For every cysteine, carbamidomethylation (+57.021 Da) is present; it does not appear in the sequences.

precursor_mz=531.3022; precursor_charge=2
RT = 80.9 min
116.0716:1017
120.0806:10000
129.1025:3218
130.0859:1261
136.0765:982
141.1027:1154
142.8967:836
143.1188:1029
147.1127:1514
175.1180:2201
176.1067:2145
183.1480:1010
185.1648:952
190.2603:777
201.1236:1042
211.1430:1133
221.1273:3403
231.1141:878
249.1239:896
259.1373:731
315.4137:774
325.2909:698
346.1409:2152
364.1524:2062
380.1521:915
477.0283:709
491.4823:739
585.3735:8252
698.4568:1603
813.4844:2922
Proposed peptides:
1. FTDIPLVTR: 99%
PTMs: none
Calculated mass: 1060.5917 Da
Bonds covered: 4 of 8
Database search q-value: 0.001
Protein match: Exoribonuclease II (RNB)-family protein (Rmet_3056, Q1LIU8)
Protein positions: 592-600
Precursor neutral mass: 1060.590 Da
Fragment assignments: 120.0806 Imm-F; 175.1180 y1; 183.1480 int(IP-28); 201.1236 int(VT); 211.1430 int(IP); 221.1273 a2; 231.1141 b2-18; 249.1239 b2; 259.1373 y2-17; 346.1409 b3-18; 364.1524 b3; 585.3735 y5; 698.4568 y6; 813.4844 y7

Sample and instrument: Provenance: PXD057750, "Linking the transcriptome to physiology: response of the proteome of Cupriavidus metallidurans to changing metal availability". Derived from Cupriavidus metallidurans CH34. Sample conditions: medium: Tris-buffered mineral salt medium with sodium gluconate. Cleavage enzyme: trypsin. Spectra from Orbitrap Exploris 480, fragmentation method HCD.